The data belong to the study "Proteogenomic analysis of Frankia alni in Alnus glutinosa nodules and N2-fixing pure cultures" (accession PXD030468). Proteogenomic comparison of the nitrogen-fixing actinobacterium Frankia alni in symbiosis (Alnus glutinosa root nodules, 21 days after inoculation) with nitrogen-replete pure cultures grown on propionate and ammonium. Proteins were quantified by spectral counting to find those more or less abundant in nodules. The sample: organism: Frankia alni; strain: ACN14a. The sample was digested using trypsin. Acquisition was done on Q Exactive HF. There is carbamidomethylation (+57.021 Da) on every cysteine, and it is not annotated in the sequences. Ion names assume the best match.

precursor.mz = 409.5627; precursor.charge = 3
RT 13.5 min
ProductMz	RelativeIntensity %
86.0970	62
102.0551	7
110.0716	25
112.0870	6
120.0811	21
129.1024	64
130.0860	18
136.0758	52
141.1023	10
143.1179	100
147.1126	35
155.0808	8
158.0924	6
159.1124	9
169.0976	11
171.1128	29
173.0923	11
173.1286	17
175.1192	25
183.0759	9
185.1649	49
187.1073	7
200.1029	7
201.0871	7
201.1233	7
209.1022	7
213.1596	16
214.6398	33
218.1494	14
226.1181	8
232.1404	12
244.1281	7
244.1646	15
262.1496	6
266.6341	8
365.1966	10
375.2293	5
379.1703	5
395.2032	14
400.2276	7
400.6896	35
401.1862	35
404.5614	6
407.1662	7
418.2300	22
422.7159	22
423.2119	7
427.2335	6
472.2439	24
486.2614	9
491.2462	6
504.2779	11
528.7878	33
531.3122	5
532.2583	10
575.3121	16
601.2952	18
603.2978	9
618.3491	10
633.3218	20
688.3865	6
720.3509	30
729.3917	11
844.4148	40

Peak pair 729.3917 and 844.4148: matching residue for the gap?
For a gap of 115.0231, the match is aspartate (D), with residue mass 115.0269.

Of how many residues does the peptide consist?
Residues: 11.

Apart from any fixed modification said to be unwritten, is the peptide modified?
Nope.

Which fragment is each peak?
imm. L/I (86.10), y(1)-H2O (129.10), y(1)-NH3 (130.09), a(2) (143.12), y(1) (147.11), b(2) (171.11), y(2) (244.16), y(6)(2+) (365.20), y(7)(2+) (422.72), y(8)(2+) (472.24), y(4) (486.26), y(9)(2+) (528.79), y(5) (601.30), y(6) (729.39), y(7) (844.41)

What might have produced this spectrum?
AVLVDKDQNPK (prob. 99%)

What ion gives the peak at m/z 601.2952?
You are looking at y(5) at m/z 601.2952, which corresponds to the last 5 residues (DQNPK), charge 1+.

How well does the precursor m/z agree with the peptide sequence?
The mass error is -0.3 ppm, as the calculated m/z is 409.5628.

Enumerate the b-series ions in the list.
b2.

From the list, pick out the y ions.
y1, y2, y4, y5, y6, y7, y8 and y9.